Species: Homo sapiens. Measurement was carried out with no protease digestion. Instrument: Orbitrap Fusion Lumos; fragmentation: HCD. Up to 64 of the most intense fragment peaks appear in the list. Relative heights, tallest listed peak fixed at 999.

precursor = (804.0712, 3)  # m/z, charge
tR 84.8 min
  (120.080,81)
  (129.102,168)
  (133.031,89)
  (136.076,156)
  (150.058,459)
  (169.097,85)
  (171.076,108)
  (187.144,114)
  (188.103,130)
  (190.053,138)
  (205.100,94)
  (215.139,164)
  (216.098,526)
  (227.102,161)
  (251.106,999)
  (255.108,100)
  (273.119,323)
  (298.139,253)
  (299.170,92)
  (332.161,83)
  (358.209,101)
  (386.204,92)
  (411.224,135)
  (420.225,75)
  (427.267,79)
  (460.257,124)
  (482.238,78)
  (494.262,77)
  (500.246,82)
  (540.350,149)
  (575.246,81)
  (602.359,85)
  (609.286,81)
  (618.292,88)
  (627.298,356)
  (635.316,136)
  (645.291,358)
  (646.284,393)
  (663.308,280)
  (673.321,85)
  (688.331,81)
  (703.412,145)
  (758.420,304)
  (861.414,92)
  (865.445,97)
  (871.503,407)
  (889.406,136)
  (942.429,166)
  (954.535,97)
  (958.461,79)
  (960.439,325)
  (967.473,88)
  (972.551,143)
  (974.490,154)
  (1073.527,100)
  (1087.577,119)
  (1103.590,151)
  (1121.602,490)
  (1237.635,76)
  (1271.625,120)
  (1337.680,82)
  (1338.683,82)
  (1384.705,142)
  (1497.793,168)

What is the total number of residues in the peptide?
Residue count: 23.

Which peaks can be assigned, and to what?
- 150.058: y1
- 251.106: y2
- 1121.602: y10
- 1337.680: y12
- 216.098: b2
- 273.119: b3
- 386.204: b4
- 500.246: b6
- 663.308: b7
- 889.406: b9
- 960.439: b10
- 1073.527: b11
- 967.473: b19^2
- 1103.590: y10-H2O
- 865.445: y16-H2O^2
- 255.108: b3-H2O
- 482.238: b6-H2O
- 646.284: b7-NH3
- 942.429: b10-H2O
- 958.461: b19-H2O^2
- 188.103: a2
- 358.209: a4
- 635.316: a7
- 861.414: a9
- 169.097: PA internal
- 187.144: IT-CO internal
- 215.139: IT internal
- 227.102: PE internal
- 298.139: PEA internal
- 299.170: GQI internal
- 332.161: PAY internal
- 411.224: PEAI internal
- 420.225: AYKG internal
- 427.267: KGQI internal
- 460.257: PAYK internal
- 627.298: PEAITD internal
- 136.076: imm. Y
- 1338.683: y12 iso1

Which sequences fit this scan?
NTGLGGYPEAITDPAYKGQILTM (confident)

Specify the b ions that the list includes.
b2, b3, b4, b6, b7, b9, b10, b11 and b19.

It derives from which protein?
Carbamoyl-phosphate synthase [ammonia], mitochondrial (CPS1, P31327), residues 74 to 96.